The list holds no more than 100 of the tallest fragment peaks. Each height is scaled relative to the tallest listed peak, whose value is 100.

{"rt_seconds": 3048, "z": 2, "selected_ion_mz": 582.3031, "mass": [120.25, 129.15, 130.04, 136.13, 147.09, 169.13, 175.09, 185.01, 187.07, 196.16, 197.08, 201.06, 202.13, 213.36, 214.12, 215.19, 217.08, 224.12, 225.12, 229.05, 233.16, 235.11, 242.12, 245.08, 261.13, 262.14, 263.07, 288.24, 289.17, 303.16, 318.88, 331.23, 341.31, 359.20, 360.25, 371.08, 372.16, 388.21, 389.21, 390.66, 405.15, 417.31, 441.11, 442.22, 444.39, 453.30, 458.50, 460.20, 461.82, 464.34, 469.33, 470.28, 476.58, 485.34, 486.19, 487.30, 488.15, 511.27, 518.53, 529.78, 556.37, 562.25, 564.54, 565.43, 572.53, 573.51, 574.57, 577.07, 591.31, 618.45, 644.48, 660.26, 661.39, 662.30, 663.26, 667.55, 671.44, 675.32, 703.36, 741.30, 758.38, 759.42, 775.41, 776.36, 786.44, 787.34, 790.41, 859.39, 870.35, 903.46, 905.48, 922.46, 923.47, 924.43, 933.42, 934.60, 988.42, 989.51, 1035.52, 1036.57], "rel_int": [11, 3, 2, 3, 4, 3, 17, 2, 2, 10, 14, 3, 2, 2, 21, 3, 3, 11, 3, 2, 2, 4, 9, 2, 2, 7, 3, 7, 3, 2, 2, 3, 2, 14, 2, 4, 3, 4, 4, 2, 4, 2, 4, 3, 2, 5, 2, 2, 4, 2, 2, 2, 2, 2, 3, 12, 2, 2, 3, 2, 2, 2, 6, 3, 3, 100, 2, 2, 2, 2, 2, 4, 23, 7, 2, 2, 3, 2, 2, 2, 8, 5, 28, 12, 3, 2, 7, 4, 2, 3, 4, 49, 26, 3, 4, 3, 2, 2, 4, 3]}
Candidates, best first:
* QLFNC(pam)QALR, 90%
PTMs: propionamide on C5 | Elemental formula: C50H82N16O14S | Theoretical neutral mass: 1162.5917 Da | Share of listed intensity explained: 65% | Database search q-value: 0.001 | Protein match: Leucine-rich repeat-containing protein 7 (LRRC7, Q96NW7) | Location: 64-72 | Observed mass: 1162.592 Da | Order taken from the database: none
Peak assignments: prec-H2O 2+ (573.51), y_7 (922.46), y_6 (775.41), y_7 isotope (923.47), y_5 (661.39), a_2 (214.12), y_1 (175.09), y_3 (359.20), y_6 isotope (776.36), y_4 (487.30), immonium F (120.25), b_2-H2O (224.12), b_2 (242.12), y_6-NH3 (758.38), y_2 (288.24), y_5 isotope (662.30), y_6-NH3 isotope (759.42), y_6 2+ (388.21), b_5-NH3 (660.26), y_7-NH3 (905.48), y_8 (1035.52), b_7-NH3 (859.39), y_8 isotope (1036.57), b_4-NH3 (486.19), b_4-H2O (485.34), y_3 isotope (360.25), y_4-NH3 (470.28), y_4 isotope (488.15)

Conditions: Source organism: Homo sapiens. Conditions of this sample: strain: HEK293T; material: cells; treatment: biotin; extract: streptavidin pull-down of biotinylated proteins. Proteins were digested with trypsin. These are HCD spectra acquired on Orbitrap Fusion. Fragment masses are of low resolution, good to about 0.5 m/z.